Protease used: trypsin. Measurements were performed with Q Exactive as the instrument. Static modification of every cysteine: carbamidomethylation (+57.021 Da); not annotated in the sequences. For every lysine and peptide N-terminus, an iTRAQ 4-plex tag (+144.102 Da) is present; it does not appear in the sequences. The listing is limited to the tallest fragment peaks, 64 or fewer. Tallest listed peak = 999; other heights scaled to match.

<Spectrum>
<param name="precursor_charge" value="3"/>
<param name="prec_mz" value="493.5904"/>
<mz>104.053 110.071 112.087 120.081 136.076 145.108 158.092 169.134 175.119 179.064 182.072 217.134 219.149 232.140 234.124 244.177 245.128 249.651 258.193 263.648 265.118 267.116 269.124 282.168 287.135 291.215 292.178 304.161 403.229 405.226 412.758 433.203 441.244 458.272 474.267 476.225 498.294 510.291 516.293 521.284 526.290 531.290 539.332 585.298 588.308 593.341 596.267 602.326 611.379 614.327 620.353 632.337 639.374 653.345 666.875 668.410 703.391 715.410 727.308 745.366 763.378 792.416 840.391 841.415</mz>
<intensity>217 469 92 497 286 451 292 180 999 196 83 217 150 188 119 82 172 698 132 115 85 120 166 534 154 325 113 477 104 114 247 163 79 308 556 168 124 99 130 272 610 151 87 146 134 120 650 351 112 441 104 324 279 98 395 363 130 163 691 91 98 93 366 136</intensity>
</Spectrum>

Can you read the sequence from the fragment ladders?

Charge 3+ and m/z 493.5904 put the neutral mass of the precursor at 1477.749 Da.

y ions: C-terminus first, starting mass water plus a proton (19.018):
y1 175.119: +156.101 = R
y2 304.161: +129.042 = E
y3 433.203: +129.042 = E
y4 596.267: +163.064 = Y
y5 727.308: +131.041 = M
y6 840.391: +113.083 = L/I
MH+ minus the last y ion: 638.37 = a gap, left open

b ions read from the N-terminal end; the starting point is a proton (1.007):
b1 282.168: +281.161 = H with the terminal +144.10
b3 526.290: +244.122 = maybe F + P, or L/I + M; order not shown
b4 639.374: +113.084 = L/I

That gives H[gap 244.122]LLMYEER; these steps do not settle the rest. I and L are not distinguished.

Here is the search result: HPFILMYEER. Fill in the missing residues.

Gap 244.122 -> PF (244.121)
Total: 1477.751 Da calculated, 1477.749 Da from the precursor.

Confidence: 99%
Fragment matches:
104.053	M immonium
110.071	H immonium
112.087	R-17 immonium
120.081	F immonium
136.076	Y immonium
145.108	tag ion
158.092	y1-17
175.119	y1
217.134	PF-28 internal
245.128	PF internal
263.648	b3(2+)
282.168	b1
287.135	y2-17
304.161	y2
433.203	y3
498.294	a3
526.290	b3
588.308	b8(2+)
596.267	y4
611.379	a4
639.374	b4
727.308	y5
840.391	y6